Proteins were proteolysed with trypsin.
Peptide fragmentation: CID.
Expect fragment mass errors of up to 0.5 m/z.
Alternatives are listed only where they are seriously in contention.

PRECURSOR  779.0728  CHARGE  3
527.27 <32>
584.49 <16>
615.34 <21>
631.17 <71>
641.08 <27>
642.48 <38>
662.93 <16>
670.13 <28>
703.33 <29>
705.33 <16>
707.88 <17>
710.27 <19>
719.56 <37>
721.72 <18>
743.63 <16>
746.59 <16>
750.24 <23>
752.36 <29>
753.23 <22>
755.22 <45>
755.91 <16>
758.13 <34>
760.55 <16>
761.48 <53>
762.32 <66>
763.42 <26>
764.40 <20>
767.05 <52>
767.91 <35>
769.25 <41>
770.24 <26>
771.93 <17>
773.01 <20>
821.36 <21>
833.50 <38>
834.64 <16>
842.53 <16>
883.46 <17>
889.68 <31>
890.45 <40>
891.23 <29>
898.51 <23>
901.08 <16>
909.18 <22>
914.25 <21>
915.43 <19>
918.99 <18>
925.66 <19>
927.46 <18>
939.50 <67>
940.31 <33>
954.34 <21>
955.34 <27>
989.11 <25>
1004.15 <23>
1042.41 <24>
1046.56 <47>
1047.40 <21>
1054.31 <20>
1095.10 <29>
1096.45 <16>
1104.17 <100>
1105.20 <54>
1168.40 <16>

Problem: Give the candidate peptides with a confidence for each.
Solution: KDDVVLVEGVLDSAKEEYAQK [almost certain]

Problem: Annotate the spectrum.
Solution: 767.05 is y6+, 1168.40 is y10+, 641.08 is y11++, 719.56 is y13++, 833.50 is y15++, 890.45 is y16++, 939.50 is y17++, 989.11 is y18++, 1046.56 is y19++, 1104.17 is y20++, 670.13 is b6+, 769.25 is b7+, 955.34 is b9+, 1054.31 is b10+, 584.49 is b11++ or y10++, 1095.10 is b20++ or y20-H2O++, 773.01 is parent-H2O+++, 770.24 is b7+ isotope

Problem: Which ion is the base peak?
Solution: That's y20++ at m/z 1104.17, in other words the last 20 residues (DDVVLVEGVLDSAKEEYAQK), charge 2+.

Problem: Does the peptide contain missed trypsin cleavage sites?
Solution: 2 altogether: after K1 and K15.

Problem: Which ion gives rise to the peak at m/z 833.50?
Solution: Ion: y15++. m/z: 833.50. Corresponds to the last 15 residues (VEGVLDSAKEEYAQK), charge 2+.

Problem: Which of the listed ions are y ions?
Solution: y6, y10, y11, y13, y15, y16, y17, y18, y19 and y20.